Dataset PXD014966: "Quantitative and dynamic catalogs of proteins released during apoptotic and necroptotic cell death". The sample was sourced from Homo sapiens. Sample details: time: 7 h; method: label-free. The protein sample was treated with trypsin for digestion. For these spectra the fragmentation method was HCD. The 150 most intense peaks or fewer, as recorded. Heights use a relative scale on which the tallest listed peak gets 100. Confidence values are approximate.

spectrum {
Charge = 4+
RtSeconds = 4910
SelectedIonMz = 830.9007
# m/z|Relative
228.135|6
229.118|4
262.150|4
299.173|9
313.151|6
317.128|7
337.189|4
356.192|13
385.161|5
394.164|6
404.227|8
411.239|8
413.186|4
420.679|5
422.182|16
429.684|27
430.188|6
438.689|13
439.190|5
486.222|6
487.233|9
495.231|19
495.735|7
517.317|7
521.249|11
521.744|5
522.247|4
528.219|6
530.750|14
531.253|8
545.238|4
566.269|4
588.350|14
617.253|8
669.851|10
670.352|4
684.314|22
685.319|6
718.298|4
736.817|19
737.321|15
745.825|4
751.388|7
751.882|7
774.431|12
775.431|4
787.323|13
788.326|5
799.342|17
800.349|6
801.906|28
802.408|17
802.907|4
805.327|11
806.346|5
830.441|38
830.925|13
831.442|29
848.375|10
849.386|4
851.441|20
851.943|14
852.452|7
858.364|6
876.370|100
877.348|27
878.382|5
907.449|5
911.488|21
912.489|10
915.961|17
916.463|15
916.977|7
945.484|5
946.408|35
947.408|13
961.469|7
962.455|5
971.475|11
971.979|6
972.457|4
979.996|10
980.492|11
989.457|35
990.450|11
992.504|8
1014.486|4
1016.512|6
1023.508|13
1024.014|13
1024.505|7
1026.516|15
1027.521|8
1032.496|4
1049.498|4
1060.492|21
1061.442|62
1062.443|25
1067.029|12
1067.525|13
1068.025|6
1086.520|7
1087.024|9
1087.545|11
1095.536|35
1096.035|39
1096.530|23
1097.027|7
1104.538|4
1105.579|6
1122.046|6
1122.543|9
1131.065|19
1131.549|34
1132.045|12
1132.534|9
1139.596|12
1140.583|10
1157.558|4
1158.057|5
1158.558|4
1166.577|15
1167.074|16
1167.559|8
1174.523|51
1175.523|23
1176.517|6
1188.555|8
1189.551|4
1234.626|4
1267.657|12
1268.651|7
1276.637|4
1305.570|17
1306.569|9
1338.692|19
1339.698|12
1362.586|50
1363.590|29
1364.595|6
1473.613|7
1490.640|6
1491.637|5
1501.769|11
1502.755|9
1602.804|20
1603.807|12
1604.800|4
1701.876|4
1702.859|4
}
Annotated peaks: 876.37 (b8) | 1096.04 (y19(2+)+i) | 989.46 (b9) | 1095.54 (y19(2+)) | 801.91 (y13(2+)) | 429.68 (b8-H2O(2+)) | 1096.53 (y19(2+)+2i) | 911.49 (y7) | 1060.49 (b10) | 851.44 (y14(2+)) | 1602.80 (y13) | 495.23 (b9(2+)) | 1131.07 (y20(2+)) | 1338.69 (y11) | 802.41 (y13(2+)+i) | 915.96 (y15(2+)) | 1167.07 (y21(2+)+i) | 1166.58 (y21(2+)) | 916.46 (y15(2+)+i) | 1026.52 (y8) | 588.35 (y5) | 530.75 (b10(2+)) | 851.94 (y14(2+)+i) | 787.32 (b7-H2O) | 1067.53 (y18(2+)+i) | 1024.01 (y17(2+)+i) | 1023.51 (y17(2+)) | 438.69 (b8(2+)) | 774.43 (y6) | 1267.66 (y10) | 1603.81 (y13+i) | 1139.60 (y9) | 1339.70 (y11+i) | 1067.03 (y18(2+)) | 971.48 (y16-NH3(2+)) | 1501.77 (y12) | 805.33 (b7) | 980.49 (y16(2+)+i) | 848.38 (a8) | 912.49 (y7+i) | 980.00 (y16(2+)) | 669.85 (y11(2+)) | 1122.54 (y20-H2O(2+)+i) | 1087.02 (y19-H2O(2+)+i) | 1027.52 (y8+i) | 404.23 (y3) | 1188.56 (b12) | 617.25 (b5) | 531.25 (b10(2+)+i) | 495.74 (b9(2+)+i) | 1268.65 (y10+i) | 517.32 (y4) | 751.39 (y12(2+)) | 852.45 (y14(2+)+2i) | 1086.52 (y19-H2O(2+)) | 1097.03 (y19(2+)+3i) | 1122.05 (y20-H2O(2+)) | 858.36 (b8-H2O) | 971.98 (y16-NH3(2+)+i) | 486.22 (b9-H2O(2+)) | 394.16 (b7-H2O(2+)) | 430.19 (b8-H2O(2+)+i) | 1068.03 (y18(2+)+2i) | 521.74 (b10-H2O(2+)) | 788.33 (b7-H2O+i) | 439.19 (b8(2+)+i) | 1158.06 (y21-H2O(2+)+i) | 907.45 (y15-NH3(2+)) | 718.30 (b6) | 1032.50 (a10) | 670.35 (y11(2+)+i) | 229.12 (EV internal) | 1604.80 (y13+2i) | 1189.55 (b12+i) | 802.91 (y13(2+)+2i) | 775.43 (y6+i) | 522.25 (b10-H2O(2+)+i) | 1701.88 (y14) | 1157.56 (y21-H2O(2+)) | 1049.50 (b29(3+)) | 1158.56 (y21-H2O(2+)+2i) | 566.27 (b11(2+))
Best hit: DRETDTSALAAGSSQEVTYAQLDHWALTQR
Reliability: 99%
Could also be: none
Mods: none
Elemental formula: C140H218N42O52
Monoisotopic mass: 3319.5705 Da
Precursor error: +1.0 ppm
Explained intensity: 54%
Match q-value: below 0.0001
Protein match: Leukocyte-associated immunoglobulin-like receptor 1 (LAIR1, Q6GTX8)
Protein's organism: Homo sapiens
Neutral mass: 3319.574 Da
Order not fixed by the main ion series: D1-D5, T28-Q29